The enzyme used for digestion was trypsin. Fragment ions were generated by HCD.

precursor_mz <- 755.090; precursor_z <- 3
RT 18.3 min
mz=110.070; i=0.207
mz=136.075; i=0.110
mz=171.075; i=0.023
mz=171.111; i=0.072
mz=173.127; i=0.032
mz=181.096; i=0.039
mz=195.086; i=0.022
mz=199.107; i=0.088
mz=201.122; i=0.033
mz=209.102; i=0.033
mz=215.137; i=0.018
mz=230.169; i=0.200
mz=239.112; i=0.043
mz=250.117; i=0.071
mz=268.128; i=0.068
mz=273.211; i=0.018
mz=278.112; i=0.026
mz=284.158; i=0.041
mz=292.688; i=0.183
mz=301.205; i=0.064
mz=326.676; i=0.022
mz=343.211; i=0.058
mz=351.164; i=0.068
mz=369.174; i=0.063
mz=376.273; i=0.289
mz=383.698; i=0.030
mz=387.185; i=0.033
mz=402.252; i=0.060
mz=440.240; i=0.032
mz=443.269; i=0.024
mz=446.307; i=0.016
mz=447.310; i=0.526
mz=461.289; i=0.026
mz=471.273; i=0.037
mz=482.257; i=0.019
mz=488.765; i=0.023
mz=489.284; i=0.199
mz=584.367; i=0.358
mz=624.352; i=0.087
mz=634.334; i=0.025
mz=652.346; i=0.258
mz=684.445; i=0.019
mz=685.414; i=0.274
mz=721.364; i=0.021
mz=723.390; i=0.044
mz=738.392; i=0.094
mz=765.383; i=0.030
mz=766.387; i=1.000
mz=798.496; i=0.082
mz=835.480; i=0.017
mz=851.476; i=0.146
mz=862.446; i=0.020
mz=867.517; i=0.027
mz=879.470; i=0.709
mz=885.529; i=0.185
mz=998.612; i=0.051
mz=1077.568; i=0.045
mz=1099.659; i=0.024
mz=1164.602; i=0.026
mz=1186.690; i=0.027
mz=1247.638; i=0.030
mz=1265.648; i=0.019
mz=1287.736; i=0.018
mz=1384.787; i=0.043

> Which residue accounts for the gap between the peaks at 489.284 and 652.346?
The peaks are 163.062 apart, matching tyrosine (Y) with residue mass 163.063.

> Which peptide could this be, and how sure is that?
[+229.1629]-ATSYNLPTSTLSLTHAK[+229.1629] - 0.99

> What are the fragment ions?
y1	376.273
y2	447.310
y3	584.367
y3++	292.688
y4	685.414
y4++	343.211
y5	798.496
y6	885.529
y6++	443.269
y7	998.612
y8	1099.659
y9	1186.690
y10	1287.736
y11	1384.787
b1	301.205
b2	402.252
b3	489.284
b4	652.346
b5	766.387
b6	879.470
b8	1077.568
b9	1164.602
b10	1265.648
y6-H2O	867.517
b3-H2O	471.273
b4-H2O	634.334
b6-NH3	862.446
b10-H2O	1247.638
a1	273.211
a3	461.289
a4	624.352
a5	738.392
a6	851.476
internal PT-CO	171.111
internal LS-CO	173.127
internal PT-H2O	181.096
internal PT	199.107
internal LS	201.122
internal HA	209.102
internal TL	215.137
internal TH	239.112
internal YN-CO	250.117
internal YN	278.112
internal PTST	387.185
imm H	110.070
imm Y	136.075
whole tag	230.169